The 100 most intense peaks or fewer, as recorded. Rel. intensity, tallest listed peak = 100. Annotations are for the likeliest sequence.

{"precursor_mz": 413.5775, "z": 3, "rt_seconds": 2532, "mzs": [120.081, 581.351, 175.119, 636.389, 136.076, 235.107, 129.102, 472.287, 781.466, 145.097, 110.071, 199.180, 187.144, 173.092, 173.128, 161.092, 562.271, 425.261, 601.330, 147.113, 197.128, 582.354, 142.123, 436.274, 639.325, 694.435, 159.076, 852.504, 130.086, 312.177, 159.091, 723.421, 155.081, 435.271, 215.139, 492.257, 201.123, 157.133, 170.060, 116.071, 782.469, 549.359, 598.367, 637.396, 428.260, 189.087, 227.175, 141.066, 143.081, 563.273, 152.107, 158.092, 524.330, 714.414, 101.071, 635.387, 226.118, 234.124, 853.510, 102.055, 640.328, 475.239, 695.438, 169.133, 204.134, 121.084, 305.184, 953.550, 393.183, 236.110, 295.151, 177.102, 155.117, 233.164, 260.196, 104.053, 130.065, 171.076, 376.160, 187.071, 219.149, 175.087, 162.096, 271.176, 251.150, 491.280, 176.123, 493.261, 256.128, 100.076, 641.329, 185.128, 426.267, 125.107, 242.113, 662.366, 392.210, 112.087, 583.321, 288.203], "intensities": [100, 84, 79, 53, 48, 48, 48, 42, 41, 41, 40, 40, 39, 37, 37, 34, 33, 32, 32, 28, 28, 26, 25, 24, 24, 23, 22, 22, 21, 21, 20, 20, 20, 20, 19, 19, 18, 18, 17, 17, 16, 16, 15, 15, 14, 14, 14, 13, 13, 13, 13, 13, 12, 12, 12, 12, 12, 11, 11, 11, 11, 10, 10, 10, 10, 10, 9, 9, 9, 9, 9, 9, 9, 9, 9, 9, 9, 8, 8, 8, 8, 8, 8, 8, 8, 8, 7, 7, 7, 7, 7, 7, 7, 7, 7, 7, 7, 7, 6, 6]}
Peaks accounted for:
| m/z | ion |
|---|---|
| 175.119 | y1 |
| 312.177 | y2 |
| 425.261 | y3 |
| 524.330 | y4 |
| 581.351 | y5 |
| 694.435 | y6 |
| 781.466 | y7 |
| 852.504 | y8 |
| 953.550 | y9 |
| 215.139 | b2 |
| 158.092 | y1-NH3 |
| 295.151 | y2-NH3 |
| 197.128 | b2-H2O |
| 187.144 | a2 |
| 110.071 | Imm-H |
| 112.087 | Imm-R-NH3 |
| 176.123 | y1 M+1 |
| 426.267 | y3 M+1 |
| 582.354 | y5 M+1 |
| 695.438 | y6 M+1 |
| 782.469 | y7 M+1 |
| 853.510 | y8 M+1 |
Leading candidate: LTATASLGVIHR (99%)
PTMs: none
Elemental formula: C54H95N17O16
Explained intensity: 29%
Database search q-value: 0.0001
Protein match: 26S proteasome non-ATPase regulatory subunit 1 (Rpn2, Q9V3P6)
Neutral mass: 1237.711 Da
Residues whose order the peaks leave open: L1-T2

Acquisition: The sample was obtained from Drosophila melanogaster. Protease for the digest: trypsin. For these measurements the instrument was Q Exactive and fragmentation was done by HCD.